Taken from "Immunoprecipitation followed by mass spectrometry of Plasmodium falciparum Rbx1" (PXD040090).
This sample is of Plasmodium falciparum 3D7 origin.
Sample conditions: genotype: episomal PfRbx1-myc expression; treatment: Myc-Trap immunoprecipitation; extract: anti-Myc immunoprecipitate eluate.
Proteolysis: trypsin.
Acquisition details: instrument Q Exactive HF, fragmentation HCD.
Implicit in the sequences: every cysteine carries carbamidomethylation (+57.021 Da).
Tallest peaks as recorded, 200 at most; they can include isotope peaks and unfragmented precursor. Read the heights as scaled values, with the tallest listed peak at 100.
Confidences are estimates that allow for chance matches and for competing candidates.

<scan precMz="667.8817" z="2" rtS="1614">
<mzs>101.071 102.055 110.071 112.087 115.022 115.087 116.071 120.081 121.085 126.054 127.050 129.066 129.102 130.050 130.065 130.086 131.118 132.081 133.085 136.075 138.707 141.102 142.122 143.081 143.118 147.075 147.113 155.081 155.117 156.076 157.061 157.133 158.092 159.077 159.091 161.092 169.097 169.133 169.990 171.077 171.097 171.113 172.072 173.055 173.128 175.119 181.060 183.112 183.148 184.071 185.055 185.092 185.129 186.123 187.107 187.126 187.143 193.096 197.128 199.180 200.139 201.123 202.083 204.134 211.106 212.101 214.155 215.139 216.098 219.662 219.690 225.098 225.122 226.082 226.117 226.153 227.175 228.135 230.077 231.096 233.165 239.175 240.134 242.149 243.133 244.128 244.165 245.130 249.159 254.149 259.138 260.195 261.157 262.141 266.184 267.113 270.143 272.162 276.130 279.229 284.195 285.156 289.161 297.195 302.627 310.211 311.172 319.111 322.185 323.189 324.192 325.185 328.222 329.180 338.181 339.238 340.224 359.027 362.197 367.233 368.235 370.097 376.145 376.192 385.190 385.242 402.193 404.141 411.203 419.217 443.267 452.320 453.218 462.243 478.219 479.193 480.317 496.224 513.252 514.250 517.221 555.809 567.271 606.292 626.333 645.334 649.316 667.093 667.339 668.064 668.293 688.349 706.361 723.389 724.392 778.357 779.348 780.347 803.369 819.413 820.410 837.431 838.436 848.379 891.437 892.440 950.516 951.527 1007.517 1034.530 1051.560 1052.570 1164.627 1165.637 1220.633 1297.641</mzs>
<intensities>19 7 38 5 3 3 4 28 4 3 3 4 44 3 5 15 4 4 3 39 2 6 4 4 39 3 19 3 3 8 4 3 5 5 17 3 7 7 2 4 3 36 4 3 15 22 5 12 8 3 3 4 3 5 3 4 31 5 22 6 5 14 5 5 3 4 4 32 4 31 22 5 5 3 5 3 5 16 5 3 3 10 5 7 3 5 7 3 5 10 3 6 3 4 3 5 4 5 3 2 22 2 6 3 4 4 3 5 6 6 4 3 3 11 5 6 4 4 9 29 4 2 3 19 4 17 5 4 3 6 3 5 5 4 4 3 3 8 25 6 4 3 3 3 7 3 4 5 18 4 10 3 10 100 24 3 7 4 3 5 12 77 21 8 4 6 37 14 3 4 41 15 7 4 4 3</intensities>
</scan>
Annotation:
m/z 175.119: y(1) +R
m/z 289.161: y(2) +N
m/z 376.192: y(3) +S
m/z 513.252: y(4) +H
m/z 626.333: y(5) +L
m/z 723.389: y(6) +P
m/z 362.197: y(6)^2
m/z 837.431: y(7) +N
m/z 419.217: y(7)^2
m/z 950.516: y(8) +I
m/z 1051.560: y(9) +T
m/z 1164.627: y(10) +L
m/z 171.113: b(2) +GL
m/z 284.195: b(3) +L
m/z 385.242: b(4) +T
m/z 158.092: y(1)-NH3
m/z 496.224: y(4)-NH3
m/z 706.361: y(6)-NH3
m/z 819.413: y(7)-H2O
m/z 820.410: y(7)-NH3
m/z 1034.530: y(9)-NH3
m/z 266.184: b(3)-H2O
m/z 367.233: b(4)-H2O
m/z 480.317: b(5)-H2O
m/z 143.118: a(2)
m/z 184.071: internal-SN-H2O
m/z 187.143: internal-LT-CO
m/z 197.128: internal-LT-H2O
m/z 199.180: internal-LL-CO
m/z 200.139: internal-IN-CO
m/z 202.083: internal-SN
m/z 212.101: internal-NP
m/z 215.139: internal-LT
m/z 225.098: internal-HS
m/z 227.175: internal-LL
m/z 228.135: internal-IN
m/z 310.211: internal-LLT-H2O
m/z 311.172: internal-TIN-H2O
m/z 325.185: internal-INP
m/z 328.222: internal-LLT
m/z 329.180: internal-TIN
m/z 338.181: internal-LHS
m/z 462.243: internal-NPLH
m/z 110.071: H immonium
m/z 112.087: R-NH3 immonium
m/z 368.235: b(4)-H2O M+1
m/z 724.392: y(6) M+1
m/z 838.436: y(7) M+1
m/z 951.527: y(8) M+1
m/z 1052.570: y(9) M+1
m/z 1165.637: y(10) M+1
Peptide call: GLLTINPLHSNR, 99%
Modifications: none | Elemental formula: C58H99N19O17 | Calculated monoisotopic mass: 1333.7466 Da | Precursor error: +1.7 ppm | Matched intensity: 52% | Bonds covered: 10 of 11 | Neutral mass: 1333.749 Da